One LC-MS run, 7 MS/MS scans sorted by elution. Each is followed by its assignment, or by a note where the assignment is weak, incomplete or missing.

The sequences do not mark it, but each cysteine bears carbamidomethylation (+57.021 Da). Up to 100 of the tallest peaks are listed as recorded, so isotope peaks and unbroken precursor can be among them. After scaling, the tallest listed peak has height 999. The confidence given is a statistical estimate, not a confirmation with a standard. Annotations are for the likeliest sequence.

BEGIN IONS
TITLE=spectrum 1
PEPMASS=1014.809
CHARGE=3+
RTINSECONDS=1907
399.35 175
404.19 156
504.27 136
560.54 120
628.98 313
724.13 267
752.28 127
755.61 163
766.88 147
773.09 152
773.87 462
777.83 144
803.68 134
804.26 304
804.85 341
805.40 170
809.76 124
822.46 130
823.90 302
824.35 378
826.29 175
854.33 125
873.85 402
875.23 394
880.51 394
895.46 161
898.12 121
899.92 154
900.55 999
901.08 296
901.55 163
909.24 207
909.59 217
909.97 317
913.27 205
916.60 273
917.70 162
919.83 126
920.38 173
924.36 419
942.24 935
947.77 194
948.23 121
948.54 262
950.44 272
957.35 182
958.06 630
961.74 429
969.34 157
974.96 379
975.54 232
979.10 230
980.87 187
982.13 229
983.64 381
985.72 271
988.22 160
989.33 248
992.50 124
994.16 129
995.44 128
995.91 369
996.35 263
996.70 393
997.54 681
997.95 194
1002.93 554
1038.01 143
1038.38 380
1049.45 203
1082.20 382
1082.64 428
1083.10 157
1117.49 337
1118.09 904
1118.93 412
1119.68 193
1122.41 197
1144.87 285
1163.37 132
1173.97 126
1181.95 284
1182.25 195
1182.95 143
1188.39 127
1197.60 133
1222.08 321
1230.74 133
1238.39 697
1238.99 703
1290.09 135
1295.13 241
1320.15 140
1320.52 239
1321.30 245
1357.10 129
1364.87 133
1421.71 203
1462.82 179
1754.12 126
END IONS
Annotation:
y14++: 773.87
b15++: 777.83
y15++: 824.35
y16++: 873.85
y25+++: 909.97
y17++: 924.36
y18++: 974.96
b19-H2O++: 994.16
b19++: 1002.93
y9: 1038.38
y20++: 1082.64
y21++: 1118.09
y22++: 1181.95
y23++: 1238.99
y24++: 1320.52
y26++: 1421.71
Best hit: SLDSYNQASQTTVTGQAHDQQVQN(+0.98)GHAR (long shot); SLDSYNQASQTTVTGQAHDQ(+0.98)QVQNGHAR (long shot)

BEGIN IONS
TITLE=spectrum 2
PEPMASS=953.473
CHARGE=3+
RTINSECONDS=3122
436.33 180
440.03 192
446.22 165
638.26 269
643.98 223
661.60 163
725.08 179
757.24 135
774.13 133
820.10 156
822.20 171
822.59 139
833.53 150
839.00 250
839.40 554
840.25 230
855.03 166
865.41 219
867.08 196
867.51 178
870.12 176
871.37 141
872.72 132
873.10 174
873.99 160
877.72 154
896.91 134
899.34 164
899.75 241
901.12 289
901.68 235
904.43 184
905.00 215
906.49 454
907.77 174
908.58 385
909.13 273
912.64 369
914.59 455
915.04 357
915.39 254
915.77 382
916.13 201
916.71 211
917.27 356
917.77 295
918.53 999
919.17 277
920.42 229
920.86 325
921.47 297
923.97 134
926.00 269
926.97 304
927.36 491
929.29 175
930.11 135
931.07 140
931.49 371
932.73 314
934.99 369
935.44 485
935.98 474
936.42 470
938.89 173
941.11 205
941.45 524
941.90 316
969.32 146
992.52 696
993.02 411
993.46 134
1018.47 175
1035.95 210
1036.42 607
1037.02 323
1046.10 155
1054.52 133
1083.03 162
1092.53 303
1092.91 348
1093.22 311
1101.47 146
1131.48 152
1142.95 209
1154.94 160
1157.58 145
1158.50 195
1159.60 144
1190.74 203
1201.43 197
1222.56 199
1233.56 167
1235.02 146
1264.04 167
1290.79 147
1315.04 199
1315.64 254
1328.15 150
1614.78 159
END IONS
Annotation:
y24+++: 839.40
y19++: 992.52
y20++: 1036.42
y21++: 1092.91
y22++: 1157.58
y25++: 1315.64
Best hit: EVNDSELSSPSSDNLEDAPPSISLVKK at M+1 (toss-up); EVNDSELSSPSSDN(+0.98)LEDAPPSISLVKK (long shot)

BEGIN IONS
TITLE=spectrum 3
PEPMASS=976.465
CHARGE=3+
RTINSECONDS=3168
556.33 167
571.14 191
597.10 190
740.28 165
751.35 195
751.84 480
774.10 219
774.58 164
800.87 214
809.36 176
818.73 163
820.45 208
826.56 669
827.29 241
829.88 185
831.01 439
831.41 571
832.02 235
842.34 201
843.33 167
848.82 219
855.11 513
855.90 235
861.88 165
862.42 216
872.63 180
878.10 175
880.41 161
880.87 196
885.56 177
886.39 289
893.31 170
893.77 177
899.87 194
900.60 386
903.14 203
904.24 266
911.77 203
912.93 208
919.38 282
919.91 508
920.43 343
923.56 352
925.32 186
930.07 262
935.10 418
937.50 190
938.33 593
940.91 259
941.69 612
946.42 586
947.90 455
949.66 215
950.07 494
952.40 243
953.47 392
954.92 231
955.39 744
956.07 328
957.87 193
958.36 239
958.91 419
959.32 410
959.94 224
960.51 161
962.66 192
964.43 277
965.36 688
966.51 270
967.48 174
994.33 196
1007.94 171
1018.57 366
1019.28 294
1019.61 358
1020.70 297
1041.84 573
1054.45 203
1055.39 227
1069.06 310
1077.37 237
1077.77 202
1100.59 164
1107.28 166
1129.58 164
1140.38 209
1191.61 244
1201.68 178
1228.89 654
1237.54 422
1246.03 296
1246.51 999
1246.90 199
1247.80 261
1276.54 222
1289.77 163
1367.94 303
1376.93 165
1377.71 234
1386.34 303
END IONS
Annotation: none made
Best hit: not identified

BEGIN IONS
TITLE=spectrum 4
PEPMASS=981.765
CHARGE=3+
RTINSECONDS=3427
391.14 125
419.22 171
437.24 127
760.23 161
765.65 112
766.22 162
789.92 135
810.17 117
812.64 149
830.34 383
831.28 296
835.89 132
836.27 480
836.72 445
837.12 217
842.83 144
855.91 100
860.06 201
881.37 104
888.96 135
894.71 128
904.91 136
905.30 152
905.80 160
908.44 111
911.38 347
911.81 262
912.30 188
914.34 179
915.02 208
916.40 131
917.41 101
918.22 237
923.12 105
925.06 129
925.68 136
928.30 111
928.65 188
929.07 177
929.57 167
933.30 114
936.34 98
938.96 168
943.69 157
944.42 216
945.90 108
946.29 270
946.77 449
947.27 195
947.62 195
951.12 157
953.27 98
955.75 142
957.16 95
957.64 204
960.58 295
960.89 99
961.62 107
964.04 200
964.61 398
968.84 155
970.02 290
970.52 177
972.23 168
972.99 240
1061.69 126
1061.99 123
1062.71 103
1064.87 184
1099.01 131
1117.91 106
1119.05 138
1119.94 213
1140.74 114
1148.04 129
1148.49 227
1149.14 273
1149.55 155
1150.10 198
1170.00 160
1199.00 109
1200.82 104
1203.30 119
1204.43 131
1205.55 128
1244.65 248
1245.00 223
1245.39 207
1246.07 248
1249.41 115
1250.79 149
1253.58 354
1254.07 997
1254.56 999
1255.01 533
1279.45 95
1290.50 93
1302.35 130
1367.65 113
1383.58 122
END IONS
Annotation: none made
Best hit: unassigned

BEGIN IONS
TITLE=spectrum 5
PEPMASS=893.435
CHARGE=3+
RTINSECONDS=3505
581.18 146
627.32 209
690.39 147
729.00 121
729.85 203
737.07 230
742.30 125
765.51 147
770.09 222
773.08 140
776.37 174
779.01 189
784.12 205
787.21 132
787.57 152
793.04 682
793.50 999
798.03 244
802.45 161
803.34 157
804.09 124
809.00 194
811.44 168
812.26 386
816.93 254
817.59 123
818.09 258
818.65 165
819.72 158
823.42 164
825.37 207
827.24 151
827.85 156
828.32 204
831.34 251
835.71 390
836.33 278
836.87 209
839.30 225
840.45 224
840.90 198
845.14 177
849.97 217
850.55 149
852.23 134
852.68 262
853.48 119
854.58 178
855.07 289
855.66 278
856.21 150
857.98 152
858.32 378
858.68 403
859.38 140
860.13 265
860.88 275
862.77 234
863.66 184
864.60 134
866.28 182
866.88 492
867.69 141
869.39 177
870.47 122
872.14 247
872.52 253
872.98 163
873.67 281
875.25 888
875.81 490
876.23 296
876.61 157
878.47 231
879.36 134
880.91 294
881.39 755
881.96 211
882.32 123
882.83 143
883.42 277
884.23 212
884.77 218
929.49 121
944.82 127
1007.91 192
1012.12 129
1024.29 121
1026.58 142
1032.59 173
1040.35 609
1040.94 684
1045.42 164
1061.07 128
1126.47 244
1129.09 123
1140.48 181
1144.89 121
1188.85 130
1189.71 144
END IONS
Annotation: none made
Best hit: not identified

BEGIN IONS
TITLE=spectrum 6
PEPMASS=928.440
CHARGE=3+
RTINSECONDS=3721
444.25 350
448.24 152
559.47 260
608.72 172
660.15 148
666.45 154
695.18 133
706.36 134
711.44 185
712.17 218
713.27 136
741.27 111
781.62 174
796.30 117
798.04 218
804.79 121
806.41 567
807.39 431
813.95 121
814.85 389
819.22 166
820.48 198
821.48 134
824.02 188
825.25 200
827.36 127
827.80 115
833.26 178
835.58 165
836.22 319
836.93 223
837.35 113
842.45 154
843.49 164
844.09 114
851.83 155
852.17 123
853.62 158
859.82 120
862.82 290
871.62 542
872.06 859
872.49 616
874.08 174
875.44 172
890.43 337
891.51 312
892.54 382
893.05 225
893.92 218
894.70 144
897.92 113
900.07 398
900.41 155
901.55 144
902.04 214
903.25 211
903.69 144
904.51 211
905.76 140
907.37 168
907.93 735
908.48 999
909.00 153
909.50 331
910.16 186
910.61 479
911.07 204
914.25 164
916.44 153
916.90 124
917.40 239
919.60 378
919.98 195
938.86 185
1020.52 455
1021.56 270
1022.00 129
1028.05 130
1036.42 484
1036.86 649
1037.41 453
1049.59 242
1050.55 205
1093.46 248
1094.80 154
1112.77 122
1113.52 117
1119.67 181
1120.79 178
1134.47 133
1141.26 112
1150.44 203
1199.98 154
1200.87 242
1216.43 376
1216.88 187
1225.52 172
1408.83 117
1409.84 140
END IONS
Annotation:
y4: 444.25
y12++: 666.45
y6: 706.36
y7: 820.48
y7 iso1: 821.48
b9: 908.48
y17++: 938.86
y9: 1020.52
y9 iso1: 1021.56
y19++: 1036.86
y10: 1119.67
y21++: 1150.44
y22++: 1199.98
y11: 1216.43
Best hit: GAQQVN(+0.98)LPVPEGCTDPVAENFDPTAR (toss-up); GAQQ(+0.98)VNLPVPEGCTDPVAENFDPTAR (long shot); GAQ(+0.98)QVNLPVPEGCTDPVAENFDPTAR (long shot)

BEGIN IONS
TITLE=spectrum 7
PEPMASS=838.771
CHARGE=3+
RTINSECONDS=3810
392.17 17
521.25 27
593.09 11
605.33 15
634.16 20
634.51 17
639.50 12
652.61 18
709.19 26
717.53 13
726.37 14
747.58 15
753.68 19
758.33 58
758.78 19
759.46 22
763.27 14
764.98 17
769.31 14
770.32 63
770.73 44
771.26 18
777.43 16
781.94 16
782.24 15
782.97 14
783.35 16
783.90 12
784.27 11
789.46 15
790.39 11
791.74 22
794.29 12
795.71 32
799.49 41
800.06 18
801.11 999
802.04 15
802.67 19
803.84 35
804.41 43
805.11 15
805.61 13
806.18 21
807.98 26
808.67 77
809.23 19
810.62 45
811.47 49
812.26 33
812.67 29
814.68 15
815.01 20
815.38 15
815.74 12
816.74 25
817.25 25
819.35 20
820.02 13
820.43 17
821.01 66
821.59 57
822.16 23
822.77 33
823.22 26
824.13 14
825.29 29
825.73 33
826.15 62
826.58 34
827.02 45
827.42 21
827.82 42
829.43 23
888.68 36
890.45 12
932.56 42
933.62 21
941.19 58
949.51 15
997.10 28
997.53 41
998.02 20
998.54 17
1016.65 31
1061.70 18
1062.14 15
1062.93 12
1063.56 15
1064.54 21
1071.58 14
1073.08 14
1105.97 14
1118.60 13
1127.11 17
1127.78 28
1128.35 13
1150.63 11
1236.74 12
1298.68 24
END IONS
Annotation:
y22+++: 801.11
y9: 932.56
y9 iso1: 933.62
Best hit: LFLFTSKPEATQSMGQILESSAK at M+1 (long shot); LFLFTSKPEATQ(+0.98)SMGQILESSAK (long shot)

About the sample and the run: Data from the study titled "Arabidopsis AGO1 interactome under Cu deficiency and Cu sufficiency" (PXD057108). Sample: Arabidopsis thaliana. Recorded for this sample: strain: Col-0; material: seedlings; time: 12 days growth; extract: Strep-Tactin affinity purification of TST-AGO1 complexes. The proteins underwent trypsin digestion. The measurements used Orbitrap Fusion as the mass spectrometer and CID for fragmentation. Fragments were measured at unit resolution, so match them within 0.5 m/z.